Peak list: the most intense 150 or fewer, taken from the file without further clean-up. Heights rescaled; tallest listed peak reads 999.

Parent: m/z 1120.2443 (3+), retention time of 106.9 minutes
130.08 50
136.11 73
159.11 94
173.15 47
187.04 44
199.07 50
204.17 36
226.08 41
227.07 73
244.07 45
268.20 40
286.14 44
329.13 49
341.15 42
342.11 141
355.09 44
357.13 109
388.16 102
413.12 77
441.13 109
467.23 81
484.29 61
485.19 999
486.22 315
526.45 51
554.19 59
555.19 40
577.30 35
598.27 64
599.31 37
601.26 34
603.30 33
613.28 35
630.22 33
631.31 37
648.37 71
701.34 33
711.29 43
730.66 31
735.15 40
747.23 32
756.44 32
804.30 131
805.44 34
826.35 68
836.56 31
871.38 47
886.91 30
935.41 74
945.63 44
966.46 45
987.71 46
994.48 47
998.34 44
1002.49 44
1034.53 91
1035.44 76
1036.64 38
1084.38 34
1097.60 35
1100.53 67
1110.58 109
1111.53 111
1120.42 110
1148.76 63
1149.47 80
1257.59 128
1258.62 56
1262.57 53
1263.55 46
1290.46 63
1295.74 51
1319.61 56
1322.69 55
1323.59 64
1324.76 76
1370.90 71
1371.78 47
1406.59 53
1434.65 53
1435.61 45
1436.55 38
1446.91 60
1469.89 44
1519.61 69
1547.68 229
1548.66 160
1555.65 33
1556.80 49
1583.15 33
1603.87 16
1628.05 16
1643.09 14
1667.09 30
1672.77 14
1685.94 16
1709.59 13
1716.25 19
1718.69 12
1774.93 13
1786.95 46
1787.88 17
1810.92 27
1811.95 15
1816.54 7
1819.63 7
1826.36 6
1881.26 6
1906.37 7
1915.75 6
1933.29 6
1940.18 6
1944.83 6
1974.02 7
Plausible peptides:
#1 SLQYSRAEVLDDGLPEDVLFGNLDLLPPSGK selected as M+1 [strong, 85%]
#2 anything else [very weak, 15%]
Mods: none | Matched intensity: 45% | Cleavages seen: 16 of 30 | Source protein: Cell cycle and apoptosis regulator protein 2 (Ccar2, Q8VDP4) | Observed mass: 3357.711 Da (M+1 peak) | Order taken from the database: S1-Q3, Y4-E8, L10-D11, D12-G13, P15-D17, G21-L23, P28-S29, G30-K31
Fragment annotation: y1-NH3 at 130.08; Imm-Y at 136.11; a2 at 173.15; y2-NH3 at 187.04; y2 at 204.17; b3 at 329.13; y4 at 388.16; y5-H2O at 467.23; y5 at 485.19; y5 M+1 at 486.22; y6 at 598.27; y7 at 711.29; y8 at 826.35; b8 at 935.41; b18++ at 994.48; b9 at 1034.53; y11 at 1110.58; y12 at 1257.59; y12 M+1 at 1258.62; b11 at 1262.57; b11 M+1 at 1263.55; b13 at 1434.65; b13 M+1 at 1435.61; y14 at 1469.89; b14 at 1547.68; b14 M+1 at 1548.66; y17 at 1810.92; y17 M+1 at 1811.95

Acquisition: Protease: trypsin. Instrument: Orbitrap Fusion; fragmentation: HCD. Fragment tolerance: 0.5 m/z.